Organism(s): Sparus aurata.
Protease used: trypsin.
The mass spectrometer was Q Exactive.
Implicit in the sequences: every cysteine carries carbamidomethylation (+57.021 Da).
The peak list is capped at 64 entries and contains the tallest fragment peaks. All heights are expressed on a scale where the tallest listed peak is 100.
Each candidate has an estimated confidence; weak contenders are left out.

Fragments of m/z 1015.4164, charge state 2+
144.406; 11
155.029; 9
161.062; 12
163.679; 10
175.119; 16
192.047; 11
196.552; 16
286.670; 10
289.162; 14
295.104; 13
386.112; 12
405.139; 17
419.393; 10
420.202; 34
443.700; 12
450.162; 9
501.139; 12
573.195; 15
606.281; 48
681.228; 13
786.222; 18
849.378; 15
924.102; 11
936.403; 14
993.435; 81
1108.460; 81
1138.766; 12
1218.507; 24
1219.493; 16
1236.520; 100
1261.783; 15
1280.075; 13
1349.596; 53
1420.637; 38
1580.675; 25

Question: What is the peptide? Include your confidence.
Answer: {"YDGNCALQDGSGWWMNR": "99%"}

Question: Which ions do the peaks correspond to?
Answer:
- y1+, 175.119
- y2+, 289.162
- y3+, 420.202
- b4+, 450.162
- y4+, 606.281
- b6+, 681.228
- y6+, 849.378
- y8+, 993.435
- y9+, 1108.460
- y10-H2O+, 1218.507
- y10-NH3+, 1219.493
- y10+, 1236.520
- y11+, 1349.596
- y12+, 1420.637
- y13+, 1580.675

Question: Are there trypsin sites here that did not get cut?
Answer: No missed sites.

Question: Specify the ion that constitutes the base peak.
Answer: m/z 1236.520 corresponds to y10+, i.e. the last 10 residues (QDGSGWWMNR), charge 1+.

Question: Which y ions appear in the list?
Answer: y1, y2, y3, y4, y6, y8, y9, y10, y11, y12 and y13.